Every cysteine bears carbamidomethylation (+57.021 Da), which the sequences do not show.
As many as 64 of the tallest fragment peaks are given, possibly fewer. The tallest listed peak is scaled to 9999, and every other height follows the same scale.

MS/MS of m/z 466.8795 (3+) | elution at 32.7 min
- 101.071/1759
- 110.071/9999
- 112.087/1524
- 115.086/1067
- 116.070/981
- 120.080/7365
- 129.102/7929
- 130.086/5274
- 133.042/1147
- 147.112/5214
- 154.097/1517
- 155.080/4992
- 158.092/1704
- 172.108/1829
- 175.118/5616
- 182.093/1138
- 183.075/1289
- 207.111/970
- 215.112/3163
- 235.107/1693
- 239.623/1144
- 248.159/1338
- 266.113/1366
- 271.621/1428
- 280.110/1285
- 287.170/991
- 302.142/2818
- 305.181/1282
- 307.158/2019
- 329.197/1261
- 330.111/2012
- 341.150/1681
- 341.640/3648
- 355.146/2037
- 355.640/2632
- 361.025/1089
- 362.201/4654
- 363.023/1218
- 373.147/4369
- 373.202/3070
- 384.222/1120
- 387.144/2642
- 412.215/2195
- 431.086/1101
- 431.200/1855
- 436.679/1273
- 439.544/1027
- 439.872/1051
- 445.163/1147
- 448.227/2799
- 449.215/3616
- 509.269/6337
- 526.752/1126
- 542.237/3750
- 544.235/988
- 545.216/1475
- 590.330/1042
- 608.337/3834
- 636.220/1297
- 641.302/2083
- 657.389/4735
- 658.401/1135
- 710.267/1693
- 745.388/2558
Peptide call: QAM(ox)CFHVFGGTK
Confidence in the match: 99%
Close rivals: n/a
Formula: C61H91N17O17S2 | Monoisotopic mass: 1397.6220 Da | Precursor error: -3.8 ppm | Matched intensity: 49% | Bonds covered: 8 of 11 | Species: Nitrospira moscoviensis | Residues the ladder does not order: Q1-M3, C4-F5
Fragment assignments: a1 (101.071), imm(H) (110.071), y2-NH3²⁺ (116.070), imm(F) (120.080), y1-H2O (129.102), y1-NH3 (130.086), imm(C(cam)) (133.042), y1 (147.112), a2 (172.108), b2-H2O (182.093), b2-NH3 (183.075), y2 (248.159), y3-H2O (287.170), y3 (305.181), b3-NH3 (330.111), y4 (362.201), y7²⁺ (373.202), b6-H2O²⁺ (387.144), b7-H2O²⁺ (436.679), internal-CFH (445.163), y5 (509.269), y9²⁺ (526.752), y6-H2O (590.330), y6 (608.337), b5-H2O (636.220), y7 (745.388)

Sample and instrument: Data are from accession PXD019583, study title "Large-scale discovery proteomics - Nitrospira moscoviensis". The sample under study is from Nitrospira moscoviensis. Sample conditions: run type: fraction series; strain: M-1; genome: NZ_CP011801.1; material: cells; medium: NOB mineral salts medium with nitrite; setting: membrane bioreactor, steady state; extract: soluble protein fraction, high pH reversed-phase fractionated; fraction: high pH fraction 6. Protease used: trypsin. Instrument of acquisition: Q Exactive.